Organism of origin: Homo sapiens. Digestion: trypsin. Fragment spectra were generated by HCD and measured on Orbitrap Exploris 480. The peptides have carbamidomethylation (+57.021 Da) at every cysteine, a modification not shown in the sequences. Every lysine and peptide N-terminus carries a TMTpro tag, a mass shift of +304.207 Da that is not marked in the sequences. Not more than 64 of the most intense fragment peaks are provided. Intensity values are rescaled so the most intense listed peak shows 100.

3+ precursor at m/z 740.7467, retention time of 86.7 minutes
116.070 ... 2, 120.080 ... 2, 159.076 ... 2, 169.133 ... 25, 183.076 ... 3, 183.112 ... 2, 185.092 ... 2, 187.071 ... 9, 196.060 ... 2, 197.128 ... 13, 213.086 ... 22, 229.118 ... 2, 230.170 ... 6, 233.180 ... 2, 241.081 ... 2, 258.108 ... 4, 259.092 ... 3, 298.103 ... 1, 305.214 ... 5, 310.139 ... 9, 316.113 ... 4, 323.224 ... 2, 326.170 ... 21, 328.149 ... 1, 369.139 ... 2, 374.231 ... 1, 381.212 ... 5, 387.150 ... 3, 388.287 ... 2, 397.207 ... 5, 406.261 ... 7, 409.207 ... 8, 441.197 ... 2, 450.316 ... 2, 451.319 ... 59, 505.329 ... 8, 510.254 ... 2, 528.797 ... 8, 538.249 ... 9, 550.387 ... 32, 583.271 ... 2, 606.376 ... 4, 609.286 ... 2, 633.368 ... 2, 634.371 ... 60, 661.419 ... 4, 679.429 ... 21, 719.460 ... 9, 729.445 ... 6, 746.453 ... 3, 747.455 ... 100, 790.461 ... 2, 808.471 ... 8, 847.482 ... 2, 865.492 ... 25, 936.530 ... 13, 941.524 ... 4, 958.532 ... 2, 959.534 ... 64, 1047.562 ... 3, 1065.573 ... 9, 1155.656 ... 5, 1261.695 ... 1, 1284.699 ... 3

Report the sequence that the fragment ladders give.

At charge 3+, a precursor m/z of 740.7467 gives a neutral mass of 2219.218 Da.

y ladder (C-terminus first), start = water + proton (19.018):
y1 451.319: +432.301 = K(+304.21)
y2 550.387: +99.068 = V
y3 679.429: +129.042 = E
y4 808.471: +129.042 = E
y5 865.492: +57.021 = G
y6 936.530: +71.038 = A
y7 1065.573: +129.043 = E
y9 1261.695: +196.122 = maybe P + V; order not shown
Difference between MH+ and the last y ion: 958.53 = a gap of unknown composition

b series, N-terminal residue first, counted from a proton (1.007):
b1 406.261: +405.254 = T with the terminal +304.21
b2 505.329: +99.068 = V
b3 634.371: +129.042 = E
b4 747.455: +113.084 = L/I
b6 959.534: +212.079 = maybe D + P; order not shown
b8 1155.656: +196.122 = maybe P + V; order not shown
b9 1284.699: +129.043 = E

Putting the steps together: TVEL(212.079 Da)(196.122 Da)EAGEEVK. This is not a full sequence. Leu and Ile weigh the same, so both are written L.

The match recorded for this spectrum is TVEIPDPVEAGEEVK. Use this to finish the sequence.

212.079: PD, 212.080 by calculation
196.122: PV, 196.121 by calculation
The whole peptide comes to 2219.218 Da, against 2219.218 measured.

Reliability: 0.99
What each peak is: b4 at 747.455 | b6 at 959.534 | b3 at 634.371 | y1 at 451.319 | y2 at 550.387 | y5 at 865.492 | int. PV-CO at 169.133 | int. PD at 213.086 | int. IPD at 326.170 | y3 at 679.429 | int. PV at 197.128 | y6 at 936.530 | a4 at 719.460 | y7 at 1065.573 | int. PDP at 310.139 | int. PDPVE at 538.249 | int. GE at 187.071 | b2 at 505.329 | y4 at 808.471 | int. PDPV at 409.207 | b1 at 406.261 | b4-H2O at 729.445 | int. PVEA at 397.207 | tag ion at 305.214 | b8 at 1155.656 | int. GEE at 316.113 | b6-H2O at 941.524 | a3 at 606.376 | y3-H2O at 661.419 | int. EAG at 258.108 | int. EAGE at 387.150 | y7-H2O at 1047.562 | int. EE at 259.092 | b9 at 1284.699 | y5-H2O at 847.482 | y4-H2O at 790.461 | int. EE-H2O at 241.081 | int. DPVE at 441.197 | int. PD-CO at 185.092 | int. GE-CO at 159.076 | int. PDPVEA at 609.286 | int. VE at 229.118 | int. PVEAGE at 583.271 | int. GEE-H2O at 298.103 | y9 at 1261.695